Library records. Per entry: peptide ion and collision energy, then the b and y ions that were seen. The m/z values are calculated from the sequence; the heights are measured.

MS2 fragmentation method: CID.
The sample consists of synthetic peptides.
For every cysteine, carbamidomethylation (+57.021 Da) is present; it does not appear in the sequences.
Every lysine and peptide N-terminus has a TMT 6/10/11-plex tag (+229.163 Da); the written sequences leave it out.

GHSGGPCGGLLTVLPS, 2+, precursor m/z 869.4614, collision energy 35
316.187 2 y3
498.730 1 b9++
555.272 6 b10++
611.814 16 b11++
625.326 2 b5
662.337 11 b12++
711.872 33 b13++
768.414 100 b14++
816.940 5 b15++
1109.536 2 b10
1222.620 3 b11
1422.736 3 b13
1535.820 3 b14

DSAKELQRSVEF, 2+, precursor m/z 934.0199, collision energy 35
345.197 6 b1
503.266 1 b3
551.829 1 b6++
615.858 4 b7++
637.330 3 y5
682.890 2 y9++
693.909 12 b8++
718.409 3 y10++
737.425 13 b9++
761.925 100 y11++
765.389 3 y6
786.959 21 b10++
851.480 46 b11++
860.524 46 b4
878.473 11 y7
989.567 10 b5
1007.516 5 y8
1102.651 3 b6
1230.709 4 b7
1364.774 2 y9
1435.811 2 y10
1522.843 7 y11

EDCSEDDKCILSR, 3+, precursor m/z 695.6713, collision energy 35
262.151 1 y2
359.213 8 b1
375.235 3 y3
474.240 32 b2
488.319 2 y4
503.307 83 y6++
560.821 47 y7++
618.334 16 y8++
634.270 8 b3
648.350 4 y5
682.856 2 y9++
719.332 12 b8++
721.302 3 b4
726.372 5 y10++
799.347 19 b9++
806.387 42 y11++
850.345 9 b5
855.889 15 b10++
863.901 11 y12++
912.431 25 b11++
955.947 22 b12++
965.372 100 b6
1005.608 4 y6
1080.399 33 b7
1120.635 2 y7
1235.661 8 y8
1437.657 1 b8